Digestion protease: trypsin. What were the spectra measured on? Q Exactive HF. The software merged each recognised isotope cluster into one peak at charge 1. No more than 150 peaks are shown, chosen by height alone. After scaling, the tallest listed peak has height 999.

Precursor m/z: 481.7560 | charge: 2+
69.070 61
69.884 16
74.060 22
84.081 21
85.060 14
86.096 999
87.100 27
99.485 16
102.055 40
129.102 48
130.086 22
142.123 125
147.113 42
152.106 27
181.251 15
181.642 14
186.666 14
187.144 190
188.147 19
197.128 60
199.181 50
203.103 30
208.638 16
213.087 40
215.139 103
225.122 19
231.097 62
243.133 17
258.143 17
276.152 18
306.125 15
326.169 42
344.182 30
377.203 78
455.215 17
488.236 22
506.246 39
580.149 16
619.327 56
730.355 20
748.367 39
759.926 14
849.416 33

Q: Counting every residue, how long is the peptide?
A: Length: 8 residues.

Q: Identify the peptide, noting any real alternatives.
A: ITELETEK, probability 99%

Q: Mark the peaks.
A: y1 (147.11); y2 (276.15); y3 (377.20); y4 (506.25); y5 (619.33); y6 (748.37); y7 (849.42); b2 (215.14); b3 (344.18); y1-H2O (129.10); y1-NH3 (130.09); y2-H2O (258.14); y4-H2O (488.24); y6-H2O (730.36); b2-H2O (197.13); b3-H2O (326.17); a2 (187.14); internal-TE-CO (203.10); internal-TE-H2O (213.09); internal-EL-H2O (225.12); internal-TE (231.10); internal-EL (243.13); immonium T (74.06); immonium K-NH3 (84.08); immonium L/I (86.10); immonium E (102.06); immonium L/I isotope (87.10); a2 isotope (188.15)

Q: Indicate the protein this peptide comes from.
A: Axonemal dynein light intermediate polypeptide 1 (Dnali1, Q8BVN8), residues 193 to 200.

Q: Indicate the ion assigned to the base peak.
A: That's immonium L/I at m/z 86.096, in other words the immonium ion of leucine or isoleucine.